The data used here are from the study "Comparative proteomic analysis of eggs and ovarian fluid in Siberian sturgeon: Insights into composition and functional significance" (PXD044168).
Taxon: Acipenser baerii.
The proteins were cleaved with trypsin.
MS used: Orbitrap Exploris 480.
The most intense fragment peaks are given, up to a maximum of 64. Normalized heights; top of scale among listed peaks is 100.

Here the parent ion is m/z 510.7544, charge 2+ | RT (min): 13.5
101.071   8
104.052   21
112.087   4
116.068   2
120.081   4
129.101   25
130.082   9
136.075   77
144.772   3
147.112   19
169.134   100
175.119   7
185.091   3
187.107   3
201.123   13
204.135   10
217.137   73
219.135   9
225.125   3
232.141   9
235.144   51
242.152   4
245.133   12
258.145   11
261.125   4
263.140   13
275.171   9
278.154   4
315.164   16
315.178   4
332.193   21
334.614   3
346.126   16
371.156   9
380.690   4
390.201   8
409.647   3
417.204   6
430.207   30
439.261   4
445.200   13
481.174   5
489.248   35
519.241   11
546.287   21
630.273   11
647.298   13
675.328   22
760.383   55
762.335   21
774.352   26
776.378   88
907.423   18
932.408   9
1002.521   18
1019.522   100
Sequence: LMTEDVQGK
Certainty: firm
PTMs: none; Theoretical neutral mass: 1019.4957 Da; Explained intensity: 35%; From protein: Small ribosomal subunit protein eS1 (RPS3A, A0A662Z1A6); Protein positions: 86-94; Order not shown by the fragments: D5-V6
What each peak is: {"immonium Q": 101.071, "immonium M": 104.052, "y_1-H2O": 129.101, "y_1": 147.112, "y_2-NH3": 187.107, "y_2": 204.135, "a_2": 217.137, "b_2": 245.133, "y_3-NH3": 315.164, "y_3": 332.193, "int TED": 346.126, "y_8-H2O 2+": 445.200, "y_5": 546.287, "y_6": 675.328, "y_7": 776.378, "y_8": 907.423}